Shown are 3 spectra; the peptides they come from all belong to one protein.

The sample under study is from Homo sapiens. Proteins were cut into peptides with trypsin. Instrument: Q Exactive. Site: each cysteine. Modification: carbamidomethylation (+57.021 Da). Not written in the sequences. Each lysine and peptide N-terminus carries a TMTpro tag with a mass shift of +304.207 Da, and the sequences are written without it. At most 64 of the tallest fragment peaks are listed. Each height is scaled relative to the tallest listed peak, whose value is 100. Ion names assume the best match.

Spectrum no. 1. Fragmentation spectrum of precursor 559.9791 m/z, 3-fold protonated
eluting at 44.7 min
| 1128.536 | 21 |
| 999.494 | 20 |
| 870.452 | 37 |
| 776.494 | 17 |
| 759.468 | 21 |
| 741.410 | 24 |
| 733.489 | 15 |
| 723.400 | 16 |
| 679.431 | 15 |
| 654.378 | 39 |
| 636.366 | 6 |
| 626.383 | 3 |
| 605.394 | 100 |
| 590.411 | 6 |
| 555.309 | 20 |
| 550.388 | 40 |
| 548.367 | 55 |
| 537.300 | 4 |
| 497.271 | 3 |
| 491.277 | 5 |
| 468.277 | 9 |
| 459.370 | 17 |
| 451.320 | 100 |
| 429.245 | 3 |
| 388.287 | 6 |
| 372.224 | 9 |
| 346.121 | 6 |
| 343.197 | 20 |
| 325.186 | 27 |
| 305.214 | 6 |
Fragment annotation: 305.21: intact tag; 451.32: y(1); 468.28: b(1); 537.30: b(2)-H2O; 550.39: y(2); 555.31: b(2); 626.38: a(3); 636.37: b(3)-H2O; 654.38: b(3); 679.43: y(3); 723.40: b(4)-H2O; 741.41: b(4); 870.45: b(5); 999.49: b(6); 1128.54: b(7)
Sequence: YSVSEEEVK 99%

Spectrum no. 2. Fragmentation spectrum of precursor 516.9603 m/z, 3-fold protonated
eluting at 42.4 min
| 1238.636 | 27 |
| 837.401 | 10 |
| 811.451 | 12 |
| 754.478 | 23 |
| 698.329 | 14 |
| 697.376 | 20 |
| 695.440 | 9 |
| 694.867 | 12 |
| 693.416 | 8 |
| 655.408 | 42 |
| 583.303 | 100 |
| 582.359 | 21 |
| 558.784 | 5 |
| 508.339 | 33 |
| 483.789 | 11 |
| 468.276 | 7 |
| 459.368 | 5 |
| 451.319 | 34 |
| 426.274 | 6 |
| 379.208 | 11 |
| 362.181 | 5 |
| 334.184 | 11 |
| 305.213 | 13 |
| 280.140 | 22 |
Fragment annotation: 305.21: intact tag; 426.27: y(4)²⁺; 451.32: y(1); 468.28: b(1); 483.79: y(5)²⁺; 582.36: y(2); 583.30: b(2); 695.44: y(3); 698.33: b(3); 837.40: b(4)-NH3
Sequence: YDDRLMK 99%

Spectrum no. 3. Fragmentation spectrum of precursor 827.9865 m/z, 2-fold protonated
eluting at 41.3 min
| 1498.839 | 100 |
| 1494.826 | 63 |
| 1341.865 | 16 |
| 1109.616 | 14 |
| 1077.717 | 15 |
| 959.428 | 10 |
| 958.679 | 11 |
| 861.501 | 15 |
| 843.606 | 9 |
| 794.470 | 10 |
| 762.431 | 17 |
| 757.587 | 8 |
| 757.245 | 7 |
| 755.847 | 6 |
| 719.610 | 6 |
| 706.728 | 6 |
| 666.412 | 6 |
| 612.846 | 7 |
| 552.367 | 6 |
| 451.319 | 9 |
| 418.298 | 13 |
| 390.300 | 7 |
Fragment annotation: 390.30: a(1); 418.30: b(1); 451.32: y(1); 552.37: y(2); 666.41: y(3); 762.43: b(4); 794.47: y(4); 861.50: b(5); 1109.62: y(7)
Sequence: LQSEVQNTK 99%

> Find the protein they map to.
Uveal autoantigen with coiled-coil domains and ankyrin repeats (UACA, Q9BZF9).

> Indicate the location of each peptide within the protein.
YDDRLMK (34-40), YSVSEEEVK (1016-1024), LQSEVQNTK (1204-1212).

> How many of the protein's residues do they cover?
The peptides include 25 of the 1416 residues of the protein (2%).